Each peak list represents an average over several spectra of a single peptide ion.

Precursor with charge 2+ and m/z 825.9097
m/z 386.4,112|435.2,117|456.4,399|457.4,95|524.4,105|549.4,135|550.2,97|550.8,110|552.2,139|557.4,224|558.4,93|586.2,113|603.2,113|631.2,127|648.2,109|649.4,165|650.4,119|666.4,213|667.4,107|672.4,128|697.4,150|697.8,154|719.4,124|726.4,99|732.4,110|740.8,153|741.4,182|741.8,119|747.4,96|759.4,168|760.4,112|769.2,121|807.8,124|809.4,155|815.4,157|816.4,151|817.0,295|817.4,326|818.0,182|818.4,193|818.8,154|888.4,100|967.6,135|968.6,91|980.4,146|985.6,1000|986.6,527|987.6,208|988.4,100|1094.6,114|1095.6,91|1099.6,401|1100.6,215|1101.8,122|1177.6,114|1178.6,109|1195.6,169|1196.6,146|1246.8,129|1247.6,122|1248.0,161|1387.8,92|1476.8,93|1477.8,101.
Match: AVSFFNPESDTPLAR
Certainty: almost certain, 99%
Elemental formula: C74H111N19O24 | Theoretical neutral mass: 1649.8049 Da | Intensity explained: 53% | Order not fixed by the main ion series: A1-S3, P12-A14
Marked peaks: y4 456.4, y4 iso1 457.4, a5 524.4, b5 552.2, y5 557.4, y5 iso1 558.4, b6-NH3 649.4, b6 666.4, b6 iso1 667.4, y6 672.4, y12++ 697.4, y7 759.4, p-H2O++ 817.4, y8 888.4, y9 985.6, y9 iso1 986.6, b10 1094.6, b10 iso1 1095.6, y10 1099.6, y10 iso1 1100.6, b11-H2O 1177.6, b11 1195.6, b11 iso1 1196.6, y11 1246.8, b13-H2O 1387.8, b14 1476.8, b14 iso1 1477.8

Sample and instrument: The analysed material came from Danio rerio. Fragmentation method: CID. Fragments were measured at unit resolution, so match them within 0.5 m/z.